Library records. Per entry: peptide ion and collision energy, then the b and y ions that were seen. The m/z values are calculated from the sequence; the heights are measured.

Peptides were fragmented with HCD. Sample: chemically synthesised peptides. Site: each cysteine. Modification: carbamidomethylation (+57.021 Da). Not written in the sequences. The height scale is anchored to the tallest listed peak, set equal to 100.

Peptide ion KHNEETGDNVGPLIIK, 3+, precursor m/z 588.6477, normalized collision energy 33
[147.113,43] (y1)
[260.197,28] (y2)
[266.161,9] (b2)
[292.213,9] (y5++)
[370.172,4] (b6++)
[373.281,16] (y3)
[380.204,6] (b3)
[398.683,6] (b7++)
[456.196,20] (b8++)
[486.365,6] (y4)
[509.247,7] (b4)
[513.218,27] (b9++)
[562.752,4] (b10++)
[583.418,28] (y5)
[591.263,2] (b11++)
[638.289,11] (b5)
[640.439,100] (y6)
[696.331,2] (b13++)
[739.337,7] (b6)
[739.508,12] (y7)
[796.358,3] (b7)
[853.551,7] (y8)
[911.385,17] (b8)
[1025.428,21] (b9)
[1181.518,3] (b11)

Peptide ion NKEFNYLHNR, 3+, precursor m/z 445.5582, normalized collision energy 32
[175.119,14] (y1)
[213.614,20] (y3++)
[243.145,5] (b2)
[270.156,5] (y4++)
[289.162,26] (y2)
[351.688,5] (y5++)
[372.188,5] (b3)
[408.709,7] (y6++)
[426.221,100] (y3)
[482.243,10] (y7++)
[519.256,3] (b4)
[539.305,38] (y4)
[546.765,8] (y8++)
[610.812,4] (y9++)
[633.299,6] (b5)
[702.368,16] (y5)
[796.362,4] (b6)
[816.411,13] (y6)
[963.480,7] (y7)
[1092.522,1] (y8)

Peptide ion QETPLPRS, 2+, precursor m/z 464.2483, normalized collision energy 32
[258.108,10] (b2)
[262.151,2] (y2)
[285.174,23] (y5++)
[335.698,1] (y6++)
[359.156,4] (b3)
[359.204,59] (y3)
[411.727,8] (b7++)
[472.288,17] (y4)
[569.341,100] (y5)
[670.388,46] (y6)
[799.431,8] (y7)

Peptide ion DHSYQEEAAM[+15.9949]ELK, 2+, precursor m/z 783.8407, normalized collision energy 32
[147.113,9] (y1)
[253.093,100] (b2)
[260.197,12] (y2)
[340.125,29] (b3)
[389.239,4] (y3)
[445.170,1] (b7++)
[480.688,3] (b8++)
[503.188,6] (b4)
[516.207,3] (b9++)
[536.275,6] (y4)
[607.312,6] (y5)
[631.247,7] (b5)
[678.349,7] (y6)
[726.327,7] (y12++)
[760.290,6] (b6)
[807.392,7] (y7)
[889.332,7] (b7)
[936.434,10] (y8)
[960.369,8] (b8)
[1031.406,9] (b9)
[1064.493,8] (y9)
[1178.442,2] (b10)
[1227.556,12] (y10)
[1307.484,4] (b11)
[1314.588,20] (y11)

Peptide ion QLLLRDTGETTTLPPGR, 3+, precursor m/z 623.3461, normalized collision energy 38
[175.119,48] (y1)
[213.627,11] (y4++)
[232.140,2] (y2)
[242.150,6] (b2)
[329.193,23] (y3)
[355.234,2] (b3)
[371.216,1] (y7++)
[426.246,100] (y4)
[539.330,21] (y5)
[640.378,23] (y6)
[700.860,1] (y13++)
[739.446,1] (b6)
[741.425,10] (y7)
[757.402,5] (y14++)
[813.944,14] (y15++)
[842.473,5] (y8)
[870.486,2] (y16++)
[897.515,1] (b8)
[1026.558,7] (b9)
[1028.537,1] (y10)
[1127.605,1] (b10)

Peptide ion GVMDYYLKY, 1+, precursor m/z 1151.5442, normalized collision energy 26
[157.097,2] (b2)
[288.138,2] (b3)
[310.176,32] (y2)
[403.165,22] (b4)
[423.260,32] (y3)
[566.228,47] (b5)
[586.324,40] (y4)
[729.291,100] (b6)
[749.387,39] (y5)
[842.375,91] (b7)
[864.414,11] (y6)
[970.470,22] (b8)
[995.454,11] (y7)

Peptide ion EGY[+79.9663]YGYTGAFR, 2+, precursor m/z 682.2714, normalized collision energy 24
[175.119,12] (y1)
[187.071,3] (b2)
[322.187,28] (y2)
[393.224,10] (y3)
[430.101,26] (b3)
[450.246,67] (y4)
[467.725,3] (y8++)
[551.294,100] (y5)
[589.239,5] (y9++)
[593.164,8] (b4)
[617.750,6] (y10++)
[650.186,5] (b5)
[714.357,35] (y6)
[771.378,96] (y7)
[813.249,5] (b6)
[914.297,2] (b7)
[934.442,57] (y8)
[1042.355,1] (b9)
[1177.471,6] (y9)

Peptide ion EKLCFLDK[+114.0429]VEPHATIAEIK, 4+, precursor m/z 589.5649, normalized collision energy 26
[147.113,18] (y1)
[258.145,3] (b2)
[260.197,37] (y2)
[371.229,4] (b3)
[441.756,12] (y8++)
[460.277,4] (y4)
[483.940,12] (y12+++)
[490.282,100] (y9++)
[522.282,14] (y13+++)
[554.803,7] (y10++)
[559.977,14] (y14+++)
[574.792,7] (b8++)
[604.338,39] (y11++)
[609.000,13] (y15+++)
[624.326,6] (b9++)
[656.340,7] (b16+++)
[662.344,19] (y16+++)
[674.408,14] (y6)
[678.328,12] (b5)
[688.848,12] (b10++)
[699.354,12] (b17+++)
[700.038,23] (y17+++)
[725.407,14] (y12++)
[745.445,24] (y7)
[782.920,60] (y13++)
[791.412,10] (b6)
[839.462,13] (y14++)
[906.439,10] (b7)
[912.996,12] (y15++)
[979.557,10] (y9)
[984.006,11] (b16++)
[1048.528,6] (b17++)

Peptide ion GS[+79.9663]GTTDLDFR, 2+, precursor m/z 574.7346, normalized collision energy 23
[175.119,12] (y1)
[225.027,7] (b2)
[322.187,100] (y2)
[383.096,11] (b4)
[437.214,43] (y3)
[550.298,41] (y4)
[665.325,54] (y5)
[766.373,89] (y6)
[827.282,4] (b8)
[867.421,21] (y7)
[924.442,20] (y8)

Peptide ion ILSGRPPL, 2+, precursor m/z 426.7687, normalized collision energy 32
[132.102,2] (y1)
[227.175,7] (b2)
[229.155,3] (y2)
[326.207,14] (y3)
[539.330,6] (y5)
[626.362,100] (y6)
[721.436,5] (b7)
[739.446,28] (y7)

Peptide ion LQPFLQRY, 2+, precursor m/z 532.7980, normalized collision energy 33
[182.081,2] (y1)
[242.150,18] (b2)
[338.182,2] (y2)
[412.227,24] (y6++)
[466.241,5] (y3)
[486.271,1] (b4)
[579.325,14] (y4)
[726.393,13] (y5)
[823.446,100] (y6)